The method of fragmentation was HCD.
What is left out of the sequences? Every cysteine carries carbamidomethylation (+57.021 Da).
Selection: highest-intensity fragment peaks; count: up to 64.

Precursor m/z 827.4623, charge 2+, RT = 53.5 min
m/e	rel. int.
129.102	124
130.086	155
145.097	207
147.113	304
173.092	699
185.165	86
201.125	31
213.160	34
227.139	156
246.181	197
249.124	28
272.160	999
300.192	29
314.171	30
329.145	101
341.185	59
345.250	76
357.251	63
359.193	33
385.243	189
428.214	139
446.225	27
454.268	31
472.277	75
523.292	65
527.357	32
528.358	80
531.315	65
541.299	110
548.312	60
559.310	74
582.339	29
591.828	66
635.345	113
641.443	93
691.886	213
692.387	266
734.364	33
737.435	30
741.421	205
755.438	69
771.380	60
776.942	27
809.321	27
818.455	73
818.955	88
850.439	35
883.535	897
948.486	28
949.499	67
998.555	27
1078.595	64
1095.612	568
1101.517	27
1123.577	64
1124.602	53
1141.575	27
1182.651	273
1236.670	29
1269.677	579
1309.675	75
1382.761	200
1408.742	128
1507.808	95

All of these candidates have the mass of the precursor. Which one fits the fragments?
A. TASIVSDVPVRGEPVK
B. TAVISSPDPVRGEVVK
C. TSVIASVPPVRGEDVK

Candidate B. b and y ions matched in the spectrum: 13 for A, 25 for B and 12 for C.

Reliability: 99%
Fragment matches: 272.160 -> b3, 883.535 -> y8, 173.092 -> b2, 1269.677 -> y12, 1095.612 -> y10, 147.113 -> y1, 1182.651 -> y11, 692.387 -> y13++ M+1, 691.886 -> y13++, 145.097 -> a2, 741.421 -> y14++, 1382.761 -> y13, 246.181 -> y2, 385.243 -> b4, 130.086 -> y1-NH3, 1408.742 -> b14, 129.102 -> y1-H2O, 635.345 -> y12++, 541.299 -> b6-H2O, 1507.808 -> b15, 818.955 -> precursor-NH3++, 185.165 -> VI-CO internal, 345.250 -> y3, 1309.675 -> b13, 472.277 -> b5, 559.310 -> b6, 818.455 -> precursor-H2O++, 949.499 -> b10-H2O, 591.828 -> y11++, 531.315 -> y5, 1078.595 -> y10-NH3, 357.251 -> a4, 771.380 -> b8, 548.312 -> y10++, 850.439 -> b9-H2O, 213.160 -> VI internal, 454.268 -> b5-H2O, 201.125 -> IS internal, 300.192 -> VIS internal, 776.942 -> y15++, 998.555 -> y9